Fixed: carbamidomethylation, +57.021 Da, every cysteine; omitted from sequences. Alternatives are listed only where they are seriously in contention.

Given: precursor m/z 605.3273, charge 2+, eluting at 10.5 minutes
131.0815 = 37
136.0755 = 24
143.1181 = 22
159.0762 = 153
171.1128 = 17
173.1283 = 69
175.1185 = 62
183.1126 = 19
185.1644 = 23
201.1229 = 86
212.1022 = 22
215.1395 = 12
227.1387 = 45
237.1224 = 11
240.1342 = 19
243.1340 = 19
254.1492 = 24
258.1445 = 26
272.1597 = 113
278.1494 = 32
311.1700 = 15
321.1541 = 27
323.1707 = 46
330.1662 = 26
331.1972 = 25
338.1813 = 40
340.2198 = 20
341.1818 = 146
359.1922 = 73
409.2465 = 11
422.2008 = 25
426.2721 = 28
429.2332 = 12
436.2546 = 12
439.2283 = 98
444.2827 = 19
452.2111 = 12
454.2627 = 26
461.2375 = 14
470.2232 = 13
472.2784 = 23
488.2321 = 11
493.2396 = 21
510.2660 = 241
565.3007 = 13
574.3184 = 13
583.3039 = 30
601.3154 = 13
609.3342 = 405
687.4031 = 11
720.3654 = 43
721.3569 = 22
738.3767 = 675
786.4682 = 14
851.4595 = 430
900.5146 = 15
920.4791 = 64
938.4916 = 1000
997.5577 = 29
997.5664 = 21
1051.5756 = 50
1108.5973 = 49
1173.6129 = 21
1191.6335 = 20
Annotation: 131.0815 [a2], 136.0755 [Imm-Y], 143.1181 [internal-GL-CO], 159.0762 [b2], 171.1128 [internal-GL], 173.1283 [internal-LS-CO], 175.1185 [y1], 183.1126 [internal-LS-H2O], 201.1229 [internal-LS], 215.1395 [internal-LE-CO], 240.1342 [internal-GLS-H2O], 243.1340 [internal-LE], 254.1492 [b3-H2O], 258.1445 [internal-GLS], 272.1597 [b3], 321.1541 [y2-NH3], 330.1662 [internal-SLE], 331.1972 [a4], 338.1813 [y2], 341.1818 [b4-H2O], 359.1922 [b4], 422.2008 [y3-NH3], 429.2332 [internal-SLEV], 439.2283 [y3], 444.2827 [a5], 454.2627 [b5-H2O], 461.2375 [y8-NH3++], 472.2784 [b5], 493.2396 [y4-NH3], 510.2660 [y4], 583.3039 [b6-H2O], 601.3154 [b6], 609.3342 [y5], 720.3654 [y6-H2O], 721.3569 [y6-NH3], 738.3767 [y6], 851.4595 [y7], 920.4791 [y8-H2O], 938.4916 [y8], 1051.5756 [y9], 1108.5973 [y10]
First choice: TGLSLEVATYR
Estimated probability: 99%
Modifications: none | Error: -0.0 ppm | Explained intensity: 90% | Backbone bonds with an ion: 10 of 10 | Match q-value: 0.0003

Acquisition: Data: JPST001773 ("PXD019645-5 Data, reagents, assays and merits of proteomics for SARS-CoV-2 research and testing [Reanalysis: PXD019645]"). Peptides were generated by digestion with trypsin. Note that the instrument was Orbitrap Fusion Lumos.